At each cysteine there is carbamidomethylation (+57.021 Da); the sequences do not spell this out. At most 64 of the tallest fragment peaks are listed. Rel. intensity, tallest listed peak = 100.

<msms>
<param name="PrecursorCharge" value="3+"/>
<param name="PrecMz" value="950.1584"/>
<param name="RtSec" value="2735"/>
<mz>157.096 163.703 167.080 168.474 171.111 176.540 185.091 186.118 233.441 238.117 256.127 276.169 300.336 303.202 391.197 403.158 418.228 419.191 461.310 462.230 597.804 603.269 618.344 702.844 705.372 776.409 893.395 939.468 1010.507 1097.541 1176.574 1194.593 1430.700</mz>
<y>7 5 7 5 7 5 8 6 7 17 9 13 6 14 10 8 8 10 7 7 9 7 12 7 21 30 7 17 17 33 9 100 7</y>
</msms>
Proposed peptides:
  FKTPTSSFTNFLGLIPSAYASSLDGVK | 90%
Modifications: none
Precursor mass error: -5.6 ppm
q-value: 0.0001
Protein: AsmA family protein (Fjoh_1716, A5FJ68)
Location: 266-292
Measured neutral mass: 2847.453 Da
Order taken from the database: F1-K2, T3-I15, S22-L23, G25-K27
Assignments:
mz,ion
157.096,internal-GV
167.080,internal-PS-H2O
171.111,internal-LG
185.091,internal-PS
238.117,internal-PSA-H2O
256.127,internal-PSA
276.169,b2
303.202,y3
418.228,y4
419.191,internal-PSAY
597.804,y12(2+)
618.344,y6
705.372,y7
776.409,y8
939.468,y9
1010.507,y10
1097.541,y11
1176.574,y12-H2O
1194.593,y12

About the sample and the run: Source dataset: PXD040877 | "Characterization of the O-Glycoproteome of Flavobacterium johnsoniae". Material from Flavobacterium johnsoniae UW101 was analysed. Recorded for this sample: strain: UW101; material: soluble fraction; extract: SDS-PAGE gel bands, trypsin digest. Proteolysis: trypsin. Tandem mass spectra were obtained on Orbitrap Fusion Lumos.